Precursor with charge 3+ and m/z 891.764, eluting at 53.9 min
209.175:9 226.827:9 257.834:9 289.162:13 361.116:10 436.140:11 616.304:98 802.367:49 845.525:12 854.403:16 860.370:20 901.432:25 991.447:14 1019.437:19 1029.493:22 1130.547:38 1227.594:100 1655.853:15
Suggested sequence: LPYC[+57.0215]NAHYPTTKPTQVADTPENR (90%)
Theoretical neutral mass: 2672.2653 Da
Intensity explained: 77%
Bonds covered: 8 of 22
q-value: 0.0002
Source protein: LIM and SH3 domain protein Lasp,LIM zinc-binding domain-containing Nebulette,LIM and SH3 domain protein 1 (MEDL_34503, A0A8S3SQT2)
Residues: 50-72
Organism: Mytilus edulis
Precursor neutral mass: 2672.270 Da
Residues whose order the peaks leave open: L1-Y8, P9-K12, A17-D18, T19-E21, N22-R23
Fragment assignments: y2 (289.162), y5 (616.304), y7 (802.367), y8 (901.432), a8 (991.447), b8 (1019.437), y9 (1029.493), y10 (1130.547), y11 (1227.594)

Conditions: The sample material stems from Mytilus edulis. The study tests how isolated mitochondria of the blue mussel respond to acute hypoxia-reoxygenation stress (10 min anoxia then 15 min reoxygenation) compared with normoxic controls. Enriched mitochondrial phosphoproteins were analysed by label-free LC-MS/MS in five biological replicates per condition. Conditions of this sample: material: digestive gland mitochondria; extract: phosphoprotein enrichment; treatment: normoxic control. Protein cleavage by trypsin. The spectra were recorded on Q Exactive.